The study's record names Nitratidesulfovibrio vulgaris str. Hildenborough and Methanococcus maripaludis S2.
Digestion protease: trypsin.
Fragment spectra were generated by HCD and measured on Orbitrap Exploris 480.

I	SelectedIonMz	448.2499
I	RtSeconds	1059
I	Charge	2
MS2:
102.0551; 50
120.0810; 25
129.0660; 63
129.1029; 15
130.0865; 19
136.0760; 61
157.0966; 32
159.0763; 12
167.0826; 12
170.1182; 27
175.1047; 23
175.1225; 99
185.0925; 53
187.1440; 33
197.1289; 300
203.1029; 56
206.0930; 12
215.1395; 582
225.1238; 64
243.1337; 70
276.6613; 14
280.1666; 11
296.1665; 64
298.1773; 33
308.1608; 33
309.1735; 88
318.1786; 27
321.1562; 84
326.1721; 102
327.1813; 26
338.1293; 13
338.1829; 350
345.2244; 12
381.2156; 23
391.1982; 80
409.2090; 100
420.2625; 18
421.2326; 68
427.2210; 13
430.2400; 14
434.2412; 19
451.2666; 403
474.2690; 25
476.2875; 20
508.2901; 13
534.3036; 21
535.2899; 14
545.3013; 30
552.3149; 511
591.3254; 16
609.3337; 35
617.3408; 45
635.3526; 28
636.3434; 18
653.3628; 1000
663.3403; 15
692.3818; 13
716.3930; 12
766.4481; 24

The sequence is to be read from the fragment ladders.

Precursor at m/z 448.2499 and 2+, hence neutral mass 894.485 Da.

y series, C-terminal residue first, counted from water plus a proton (19.018):
y2 338.1829: +319.1651 = possibly R + Y (order not shown)
y3 451.2666: +113.0837 = L/I
y4 552.3149: +101.0483 = T
y5 653.3628: +101.0479 = T
y6 766.4481: +113.0853 = L/I
Remainder from the last y ion to MH+: 129.04 = E

Together the steps give ELTTL<gap 319.1651>, with each open stretch written as its mass. L is written for L/I.

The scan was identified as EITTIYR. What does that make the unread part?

YR weighs 319.164, for the gap of 319.1651.
The whole peptide comes to 894.481 Da, against 894.485 measured.

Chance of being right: 99%
Interpreted peaks: y5 653.3628; a2 215.1395; y4 552.3149; y3 451.2666; y2 338.1829; b3-H2O 326.1721; y2-NH3 321.1562; b2 243.1337; b2-H2O 225.1238; immonium Y 136.0760; TT internal 203.1029; TT-H2O internal 185.0925; a1 102.0551; y5-H2O 635.3526; y5-H2O++ 318.1786; y5++ 327.1813; y6 766.4481; y4-H2O 534.3036; y3-NH3 434.2412; y4++ 276.6613; y4-NH3 535.2899; b4-H2O 427.2210